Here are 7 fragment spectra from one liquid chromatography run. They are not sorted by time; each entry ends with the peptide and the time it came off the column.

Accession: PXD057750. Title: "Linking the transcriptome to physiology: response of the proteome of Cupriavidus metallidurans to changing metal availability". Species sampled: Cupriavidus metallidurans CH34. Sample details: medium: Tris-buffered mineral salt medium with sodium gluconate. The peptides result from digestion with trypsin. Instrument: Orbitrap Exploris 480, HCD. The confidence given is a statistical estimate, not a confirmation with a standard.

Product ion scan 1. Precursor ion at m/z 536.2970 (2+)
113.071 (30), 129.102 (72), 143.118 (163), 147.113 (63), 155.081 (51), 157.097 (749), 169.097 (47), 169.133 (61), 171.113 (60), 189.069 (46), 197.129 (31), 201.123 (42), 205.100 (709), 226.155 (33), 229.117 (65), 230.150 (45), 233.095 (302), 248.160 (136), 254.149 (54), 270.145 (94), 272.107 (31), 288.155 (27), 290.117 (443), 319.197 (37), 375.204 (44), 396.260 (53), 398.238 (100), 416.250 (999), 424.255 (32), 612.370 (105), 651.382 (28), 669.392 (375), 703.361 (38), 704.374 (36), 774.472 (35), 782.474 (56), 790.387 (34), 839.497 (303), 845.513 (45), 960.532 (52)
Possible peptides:
1) TMGIGPVPATK (99%)
Fragment matches: 129.10 y1-H2O, 143.12 int(GI-CO), 147.11 y1, 155.08 int(GP), 169.10 int(PA), 169.13 int(PV-CO), 171.11 int(GI), 189.07 int(MG), 197.13 int(PV), 205.10 a2, 230.15 y2-H2O, 233.10 b2, 248.16 y2, 254.15 int(GPV), 270.15 int(PAT), 272.11 b3-H2O, 290.12 b3, 319.20 y3, 398.24 y4-H2O, 416.25 y4, 612.37 y6, 651.38 y7-H2O, 669.39 y7, 782.47 y8, 839.50 y9
Retention time: 51.8 min

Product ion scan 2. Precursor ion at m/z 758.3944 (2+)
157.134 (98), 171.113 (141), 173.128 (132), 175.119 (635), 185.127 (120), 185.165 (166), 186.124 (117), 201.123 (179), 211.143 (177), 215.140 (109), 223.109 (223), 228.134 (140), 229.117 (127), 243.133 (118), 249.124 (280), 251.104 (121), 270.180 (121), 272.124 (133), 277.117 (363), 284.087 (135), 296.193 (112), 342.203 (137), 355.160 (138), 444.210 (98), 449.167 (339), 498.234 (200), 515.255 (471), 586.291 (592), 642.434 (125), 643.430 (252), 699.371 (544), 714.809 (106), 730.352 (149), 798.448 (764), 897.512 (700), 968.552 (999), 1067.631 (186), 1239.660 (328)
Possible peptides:
1) FEGDVAVVLAPGGER (99%)
Fragment matches: 157.13 int(LA-CO), 171.11 int(VA), 175.12 y1, 185.13 int(LA), 249.12 a2, 270.18 int(VAV), 272.12 int(GDV), 277.12 b2, 449.17 b4, 498.23 y5-NH3, 515.26 y5, 586.29 y6, 699.37 y7, 798.45 y8, 897.51 y9, 968.55 y10, 1067.63 y11, 1239.66 y13
Retention time: 90.3 min

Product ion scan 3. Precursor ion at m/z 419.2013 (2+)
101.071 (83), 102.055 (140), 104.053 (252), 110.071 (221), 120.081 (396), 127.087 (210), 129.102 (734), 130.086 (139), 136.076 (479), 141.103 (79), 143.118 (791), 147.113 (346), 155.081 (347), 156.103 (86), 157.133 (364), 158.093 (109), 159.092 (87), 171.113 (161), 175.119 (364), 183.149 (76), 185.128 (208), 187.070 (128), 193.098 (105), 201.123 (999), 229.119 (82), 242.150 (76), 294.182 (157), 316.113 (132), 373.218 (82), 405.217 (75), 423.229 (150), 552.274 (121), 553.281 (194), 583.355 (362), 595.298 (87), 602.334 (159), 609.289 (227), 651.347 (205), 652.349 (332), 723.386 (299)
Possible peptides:
1) DIADEFK (95%)
Fragment matches: 102.06 imm(E), 120.08 imm(F), 129.10 y1-H2O, 130.09 y1-NH3, 147.11 y1, 201.12 a2, 229.12 b2, 294.18 y2, 316.11 int(ADE), 405.22 y3-H2O, 423.23 y3, 609.29 y5
Retention time: 48.7 min

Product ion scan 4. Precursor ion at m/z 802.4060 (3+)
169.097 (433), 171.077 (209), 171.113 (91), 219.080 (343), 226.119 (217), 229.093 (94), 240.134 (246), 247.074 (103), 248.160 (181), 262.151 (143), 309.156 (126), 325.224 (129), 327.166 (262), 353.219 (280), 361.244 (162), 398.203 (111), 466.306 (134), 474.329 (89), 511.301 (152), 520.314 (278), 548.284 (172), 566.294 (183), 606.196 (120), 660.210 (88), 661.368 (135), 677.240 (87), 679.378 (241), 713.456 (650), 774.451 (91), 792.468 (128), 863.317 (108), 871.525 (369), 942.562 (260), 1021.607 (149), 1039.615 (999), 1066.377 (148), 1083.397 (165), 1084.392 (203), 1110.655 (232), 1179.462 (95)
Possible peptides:
1) DMNNMAWYGLVAPAGTPAAIITK (99%)
Fragment matches: 169.10 int(AP), 171.11 int(GL), 219.08 a2, 226.12 int(PAG), 229.09 int(NN), 240.13 int(APA), 247.07 b2, 248.16 y2, 327.17 int(PAGT), 353.22 int(PAAI), 361.24 y3, 466.31 int(PAAII), 474.33 y4, 511.30 y11-H2O++, 520.31 y11++, 606.20 b5, 660.21 b6-NH3, 677.24 b6, 713.46 y7, 863.32 b7, 871.53 y9, 942.56 y10, 1021.61 y11-H2O, 1039.62 y11, 1066.38 b9-NH3, 1083.40 b9, 1084.39 b9 isotope, 1110.66 y12, 1179.46 b10-NH3
Retention time: 145.8 min

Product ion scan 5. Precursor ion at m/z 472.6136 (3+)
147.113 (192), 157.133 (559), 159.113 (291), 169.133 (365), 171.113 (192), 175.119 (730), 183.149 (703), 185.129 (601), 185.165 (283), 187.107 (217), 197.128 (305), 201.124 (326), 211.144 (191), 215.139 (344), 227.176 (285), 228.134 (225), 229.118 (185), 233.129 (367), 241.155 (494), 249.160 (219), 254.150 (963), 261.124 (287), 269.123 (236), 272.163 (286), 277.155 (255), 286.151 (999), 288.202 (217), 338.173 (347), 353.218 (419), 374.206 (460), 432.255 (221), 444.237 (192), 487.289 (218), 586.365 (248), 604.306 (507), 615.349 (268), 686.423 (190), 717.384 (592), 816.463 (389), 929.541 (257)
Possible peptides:
1) IPYLLVIGDKER (99%)
Fragment matches: 175.12 y1, 183.15 a2, 211.14 b2, 286.15 y2-H2O, 374.21 b3, 432.26 y3, 487.29 b4, 604.31 y5, 717.38 y6, 816.46 y7, 929.54 y8
Retention time: 95.5 min

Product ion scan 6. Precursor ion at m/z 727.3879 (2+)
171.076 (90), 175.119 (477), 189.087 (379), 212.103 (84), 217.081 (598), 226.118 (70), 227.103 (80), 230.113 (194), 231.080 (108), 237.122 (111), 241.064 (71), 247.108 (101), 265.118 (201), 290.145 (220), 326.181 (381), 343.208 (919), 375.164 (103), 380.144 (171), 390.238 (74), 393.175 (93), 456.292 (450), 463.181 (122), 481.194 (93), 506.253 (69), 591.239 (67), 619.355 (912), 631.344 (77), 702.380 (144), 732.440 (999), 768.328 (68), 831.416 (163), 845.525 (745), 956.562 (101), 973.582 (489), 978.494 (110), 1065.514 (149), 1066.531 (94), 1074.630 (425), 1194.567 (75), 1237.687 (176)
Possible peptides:
1) SEYTQLLYIPAR (99%)
Fragment matches: 175.12 y1, 189.09 a2, 212.10 int(TQ-H2O), 217.08 b2, 230.11 int(TQ), 237.12 int(YT-CO), 247.11 int(YT-H2O), 265.12 int(YT), 326.18 y3-NH3, 343.21 y3, 375.16 int(YTQ-H2O), 380.14 b3, 390.24 int(LLY), 393.18 int(YTQ), 456.29 y4, 463.18 b4-H2O, 481.19 b4, 591.24 b5-H2O, 619.36 y5, 732.44 y6, 845.53 y7, 956.56 y8-NH3, 973.58 y8, 1074.63 y9, 1237.69 y10
Retention time: 99.2 min

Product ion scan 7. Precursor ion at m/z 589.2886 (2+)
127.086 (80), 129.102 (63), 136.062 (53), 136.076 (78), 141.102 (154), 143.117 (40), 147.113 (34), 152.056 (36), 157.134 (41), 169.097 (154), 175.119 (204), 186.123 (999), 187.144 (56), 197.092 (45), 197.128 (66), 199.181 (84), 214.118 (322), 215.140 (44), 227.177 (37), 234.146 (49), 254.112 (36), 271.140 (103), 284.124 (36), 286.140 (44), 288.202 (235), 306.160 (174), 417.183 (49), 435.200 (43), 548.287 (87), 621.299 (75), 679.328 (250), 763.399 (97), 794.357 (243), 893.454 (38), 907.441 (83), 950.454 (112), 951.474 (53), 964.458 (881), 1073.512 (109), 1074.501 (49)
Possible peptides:
1) NVGLDMIEMR (99%)
Fragment matches: 175.12 y1, 186.12 a2, 197.09 b2-NH3, 214.12 b2, 254.11 b3-NH3, 271.14 b3, 286.14 int(GLD), 306.16 y2, 417.18 int(GLDM), 435.20 y3, 548.29 y4, 679.33 y5, 794.36 y6, 907.44 y7, 964.46 y8
Retention time: 91.4 min